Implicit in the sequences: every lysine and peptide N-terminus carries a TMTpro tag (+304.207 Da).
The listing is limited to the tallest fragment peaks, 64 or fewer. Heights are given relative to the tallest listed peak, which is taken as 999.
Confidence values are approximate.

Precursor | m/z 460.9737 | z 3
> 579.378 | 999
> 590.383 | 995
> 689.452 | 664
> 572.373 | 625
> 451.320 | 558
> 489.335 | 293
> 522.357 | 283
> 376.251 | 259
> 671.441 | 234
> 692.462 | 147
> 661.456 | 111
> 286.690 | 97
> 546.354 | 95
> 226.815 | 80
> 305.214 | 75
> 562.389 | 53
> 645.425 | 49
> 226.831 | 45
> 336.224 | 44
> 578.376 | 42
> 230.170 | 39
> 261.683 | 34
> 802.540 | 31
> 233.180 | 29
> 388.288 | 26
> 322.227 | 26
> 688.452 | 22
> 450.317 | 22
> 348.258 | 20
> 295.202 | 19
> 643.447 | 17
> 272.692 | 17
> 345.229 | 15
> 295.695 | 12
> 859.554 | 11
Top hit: ALTVLGAK 99%
Elemental formula: C51[13C]14H115N11[15N]4O16; Monoisotopic mass: 1379.8997 Da; Error: -0.3 ppm; Matched intensity: 89%; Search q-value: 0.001; Protein match: Chalcone isomerase domain-containing protein (Bd1761, Q6MM80); Protein positions: 172-179
Matched peaks: 579.378: y3, 590.383: b3, 689.452: b4, 572.373: b3-H2O, 451.320: y1, 489.335: b2, 522.357: y2, 376.251: b1, 671.441: b4-H2O, 692.462: y4, 661.456: a4, 305.214: intact tag, 562.389: a3, 261.683: y2²⁺, 802.540: b5, 348.258: a1, 859.554: b6

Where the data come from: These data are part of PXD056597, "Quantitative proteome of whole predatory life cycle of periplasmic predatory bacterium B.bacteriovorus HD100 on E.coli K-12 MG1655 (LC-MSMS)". The sample was taken from Bdellovibrio bacteriovorus HD100. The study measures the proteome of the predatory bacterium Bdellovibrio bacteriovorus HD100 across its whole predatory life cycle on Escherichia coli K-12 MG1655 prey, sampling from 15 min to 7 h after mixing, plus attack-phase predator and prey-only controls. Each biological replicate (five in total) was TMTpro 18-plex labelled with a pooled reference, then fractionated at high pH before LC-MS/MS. Sample conditions: strain: HD100 and K-12 MG1655; material: cell pellet; genotype: wild type; medium: Ca/HEPES buffer. The digest was prepared with trypsin. Spectrometer: Orbitrap Fusion Lumos.